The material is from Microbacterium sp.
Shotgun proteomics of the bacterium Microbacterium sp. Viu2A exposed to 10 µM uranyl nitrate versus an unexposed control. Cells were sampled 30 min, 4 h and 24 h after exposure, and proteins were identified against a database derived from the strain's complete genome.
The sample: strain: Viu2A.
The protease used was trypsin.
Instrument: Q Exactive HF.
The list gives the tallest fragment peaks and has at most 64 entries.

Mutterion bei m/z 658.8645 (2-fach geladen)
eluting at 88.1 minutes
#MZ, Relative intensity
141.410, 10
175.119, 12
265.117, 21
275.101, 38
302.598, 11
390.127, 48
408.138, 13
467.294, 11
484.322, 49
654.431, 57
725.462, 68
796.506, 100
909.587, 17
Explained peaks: 175.119 = y1; 265.117 = a2; 275.101 = b2-H2O; 390.127 = b3-H2O; 408.138 = b3; 467.294 = y4-NH3; 484.322 = y4; 654.431 = y6; 725.462 = y7; 796.506 = y8; 909.587 = y9
Best hit: EYDIAAAVPIVR (prob. 99%)
Monoisotopic mass: 1315.7136 Da
Precursor mass error: +0.6 ppm
Intensity explained: 95%
Cleavages seen: 6 of 11